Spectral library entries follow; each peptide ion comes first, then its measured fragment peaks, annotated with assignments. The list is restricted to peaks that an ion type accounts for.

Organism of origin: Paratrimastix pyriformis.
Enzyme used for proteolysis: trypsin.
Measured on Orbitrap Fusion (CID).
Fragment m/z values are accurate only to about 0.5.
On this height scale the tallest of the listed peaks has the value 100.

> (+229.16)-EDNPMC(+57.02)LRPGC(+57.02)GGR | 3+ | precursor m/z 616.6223
302.1 2 y6(2+)
359.2 4 b1
436.8 5 y8(2+)
449.1 2 y4
474.2 44 b2
475.1 5 b2 13C
506.2 4 y5
516.8 3 y9(2+)
586.3 26 y6-NH3
587.4 4 y6-NH3 13C
588.2 38 b3
589.2 4 b3 13C
603.2 43 y6
610.7 14 prec-H2O(3+)
623.3 4 b8(2+)
631.0 12 y11(2+)
687.9 100 y12(2+)
745.4 15 y13(2+)
780.4 11 b11(2+)
808.9 4 b12(2+)
816.5 17 b5
837.3 20 b13(2+)
855.4 6 y8-NH3
976.5 5 b6
1089.5 2 b7
Est. probability: 99%

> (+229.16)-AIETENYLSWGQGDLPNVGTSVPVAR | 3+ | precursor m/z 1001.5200
442.2 100 y4
443.2 39 y4 13C
541.4 11 y5
549.0 27 y11(2+)
628.3 18 y6
729.4 9 y7
784.4 19 y16(2+)
786.4 61 y8
877.4 17 y17(2+)
885.5 11 y9
888.6 16 b14-H2O(2+)
897.6 12 b14(2+)
920.7 10 y18(2+)
1096.7 88 y11
1108.9 26 b18(2+)
1163.7 44 b8
1164.6 39 b8 13C
1232.7 9 b9-H2O
1233.7 14 b9-NH3
1250.7 21 b9
1272.2 9 b22-H2O(2+)
1381.8 12 y14
1382.9 12 y14 13C
1418.9 10 b10-H2O
1419.7 16 b10-NH3
1436.8 19 b10
Est. probability: 99%